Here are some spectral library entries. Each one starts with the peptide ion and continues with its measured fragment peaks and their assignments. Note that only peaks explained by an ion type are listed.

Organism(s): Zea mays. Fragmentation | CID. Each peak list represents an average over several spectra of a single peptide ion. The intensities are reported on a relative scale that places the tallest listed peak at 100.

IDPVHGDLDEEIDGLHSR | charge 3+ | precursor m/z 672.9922
[244.135, 11%] "y2-H2O"
[262.149, 22%] "y2"
[367.669, 12%] "b7^2"
[399.209, 47%] "y3"
[449.211, 11%] "internal DPVH"
[454.728, 11%] "y8-H2O^2"
[512.292, 16%] "y4"
[519.243, 17%] "y9-H2O^2"
[562.285, 19%] "b5"
[569.304, 61%] "y5"
[596.944, 88%] "y16^3"
[635.286, 40%] "y17^3"
[667.001, 13%] "prec-H2O^3"
[684.330, 100%] "y6"
[719.348, 26%] "y13-H2O^2"
[796.855, 51%] "y14^2"
[797.419, 60%] "y7"
[894.914, 26%] "y16^2"
[895.424, 37%] "y16^2+i"
[926.456, 32%] "y8"
[952.441, 25%] "y17^2"
[1091.493, 14%] "b10"
[1092.483, 13%] "b10+i"
Match probability: 99%